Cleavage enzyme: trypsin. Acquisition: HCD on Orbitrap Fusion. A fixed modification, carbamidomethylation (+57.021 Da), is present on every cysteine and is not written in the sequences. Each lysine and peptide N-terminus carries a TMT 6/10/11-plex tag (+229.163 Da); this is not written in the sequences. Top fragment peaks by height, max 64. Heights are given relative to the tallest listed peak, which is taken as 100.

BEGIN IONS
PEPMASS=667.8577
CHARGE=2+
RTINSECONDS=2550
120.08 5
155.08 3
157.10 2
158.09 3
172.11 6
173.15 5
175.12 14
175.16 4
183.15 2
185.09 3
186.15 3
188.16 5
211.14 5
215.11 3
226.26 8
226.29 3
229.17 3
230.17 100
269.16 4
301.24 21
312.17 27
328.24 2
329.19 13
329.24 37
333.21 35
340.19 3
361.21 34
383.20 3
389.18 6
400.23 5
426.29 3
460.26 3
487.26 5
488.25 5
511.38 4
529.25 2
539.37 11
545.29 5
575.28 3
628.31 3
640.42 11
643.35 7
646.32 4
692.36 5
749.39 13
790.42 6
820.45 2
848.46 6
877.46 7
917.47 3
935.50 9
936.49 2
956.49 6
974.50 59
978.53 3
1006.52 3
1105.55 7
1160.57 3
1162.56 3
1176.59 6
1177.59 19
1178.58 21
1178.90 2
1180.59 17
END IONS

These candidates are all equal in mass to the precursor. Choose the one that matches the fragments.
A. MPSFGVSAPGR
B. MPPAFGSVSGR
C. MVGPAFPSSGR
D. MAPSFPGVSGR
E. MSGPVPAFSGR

Select A (MPSFGVSAPGR).

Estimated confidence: near certain
Fragment assignments:
ion	m/z
cleaved tag	230.17
y10	974.50
a1	333.21
b1	361.21
y3-NH3	312.17
y1	175.12
y3	329.19
b5	749.39
y9	877.46
y7	643.35
b6	848.46
y8	790.42
internal-PSFG	389.18
y10-H2O	956.49
y5	487.26
b3	545.29
y4	400.23
F immonium	120.08
b4	692.36
y2-NH3	215.11
y1-NH3	158.09
b8	1006.52
internal-PS	185.09
internal-PG	155.08
internal-PSFGVS	575.28
b7-H2O	917.47
y4-NH3	383.20
a8	978.53
internal-GV	157.10